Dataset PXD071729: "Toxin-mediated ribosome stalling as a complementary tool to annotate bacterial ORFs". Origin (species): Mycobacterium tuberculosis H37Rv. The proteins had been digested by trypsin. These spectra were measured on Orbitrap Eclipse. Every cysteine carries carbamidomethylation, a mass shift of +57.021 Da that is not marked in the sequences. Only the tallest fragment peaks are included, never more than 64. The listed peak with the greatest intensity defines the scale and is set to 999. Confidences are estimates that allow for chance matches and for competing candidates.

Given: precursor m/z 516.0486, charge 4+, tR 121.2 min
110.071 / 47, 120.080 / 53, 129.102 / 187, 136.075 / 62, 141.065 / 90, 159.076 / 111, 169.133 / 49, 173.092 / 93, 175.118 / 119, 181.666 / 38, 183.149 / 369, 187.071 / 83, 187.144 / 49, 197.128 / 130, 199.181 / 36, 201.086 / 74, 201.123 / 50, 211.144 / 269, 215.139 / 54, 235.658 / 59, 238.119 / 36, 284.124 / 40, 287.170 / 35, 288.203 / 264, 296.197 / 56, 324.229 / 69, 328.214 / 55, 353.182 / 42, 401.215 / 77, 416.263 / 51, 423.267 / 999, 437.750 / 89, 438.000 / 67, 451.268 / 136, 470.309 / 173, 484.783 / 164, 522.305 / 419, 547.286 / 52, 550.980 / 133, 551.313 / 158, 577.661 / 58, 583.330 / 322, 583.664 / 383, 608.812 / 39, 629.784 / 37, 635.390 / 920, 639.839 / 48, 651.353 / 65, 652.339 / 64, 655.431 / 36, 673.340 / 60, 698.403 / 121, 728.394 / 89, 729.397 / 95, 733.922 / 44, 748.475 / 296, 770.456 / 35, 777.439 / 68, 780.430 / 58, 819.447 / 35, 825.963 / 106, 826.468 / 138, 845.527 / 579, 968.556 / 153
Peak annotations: {"y1 +R": 175.118, "y4 +PVV": 470.309, "y4^2": 235.658, "y6 +GK": 655.431, "y6^2": 328.214, "y7 +D": 770.456, "y9 +PT": 968.556, "y9^2": 484.783, "y13^2": 698.403, "y14^2 +A": 733.922, "y15^2 +S": 777.439, "y16^2 +P": 825.963, "y16^3": 550.980, "y17^3 +P": 583.330, "y17^4": 437.750, "b2 +LT": 215.139, "b2-H2O": 197.128, "b3-H2O": 296.197, "a2": 187.144, "PPSA internal": 353.182, "y17^4 13C": 438.000, "y16^3 13C": 551.313, "y17^3 13C": 583.664, "y16^2 13C": 826.468}
Top candidate: LTVPPSAPTTKPTDGKPVVR (confidence 99%)
Modified residues: none
Calculated mass: 2060.1630 Da
Explained intensity: 31%
Cleavages seen: 11 of 19
From protein: Uncharacterized protein Rv2083 (Rv2083, P9WLK3)
Position in protein: 271-290
Protein's organism: Mycobacterium tuberculosis